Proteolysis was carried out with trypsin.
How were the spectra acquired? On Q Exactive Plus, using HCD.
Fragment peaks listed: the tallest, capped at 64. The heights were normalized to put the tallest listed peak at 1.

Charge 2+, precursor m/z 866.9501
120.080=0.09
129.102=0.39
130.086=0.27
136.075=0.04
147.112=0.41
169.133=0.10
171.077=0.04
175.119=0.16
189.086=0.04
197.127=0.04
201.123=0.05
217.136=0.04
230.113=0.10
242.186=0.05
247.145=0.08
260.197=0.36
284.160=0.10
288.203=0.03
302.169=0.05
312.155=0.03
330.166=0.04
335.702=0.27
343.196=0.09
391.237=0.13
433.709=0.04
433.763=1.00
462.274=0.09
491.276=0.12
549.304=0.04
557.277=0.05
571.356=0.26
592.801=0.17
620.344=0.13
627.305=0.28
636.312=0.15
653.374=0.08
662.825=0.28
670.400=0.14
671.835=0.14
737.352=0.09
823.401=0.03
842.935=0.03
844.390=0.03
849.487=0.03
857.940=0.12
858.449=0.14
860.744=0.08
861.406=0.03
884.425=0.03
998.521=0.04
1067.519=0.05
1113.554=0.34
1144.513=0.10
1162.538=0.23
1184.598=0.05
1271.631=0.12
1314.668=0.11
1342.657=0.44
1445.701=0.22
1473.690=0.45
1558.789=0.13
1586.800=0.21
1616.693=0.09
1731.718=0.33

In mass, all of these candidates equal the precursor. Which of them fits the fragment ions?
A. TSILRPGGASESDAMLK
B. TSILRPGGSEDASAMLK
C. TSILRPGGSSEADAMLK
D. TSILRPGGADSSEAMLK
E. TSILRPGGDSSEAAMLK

Which one? B, TSILRPGGSEDASAMLK. Series b and y, matched ions: 15 for A, 22 for B, 15 for C, 15 for D and 15 for E.

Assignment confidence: very strong
Identified fragments:
ion	m/z
y1-H2O	129.10
y1-NH3	130.09
y1	147.11
b2-H2O	171.08
b2	189.09
int SI	201.12
int ASA	230.11
y2-H2O	242.19
y2	260.20
b3-H2O	284.16
b3	302.17
y3	391.24
y4	462.27
y5	549.30
b11++	557.28
b5	571.36
b12++	592.80
y6	620.34
b13-H2O++	627.31
b13++	636.31
b14-H2O++	662.83
b14++	671.84
b15++	737.35
parent-H2O++	857.94
parent-H2O++ iso1	858.45
b10	998.52
b11	1113.55
y12-H2O	1144.51
y12	1162.54
b12	1184.60
b13	1271.63
a14	1314.67
b14	1342.66
a15	1445.70
b15	1473.69
a16	1558.79
b16	1586.80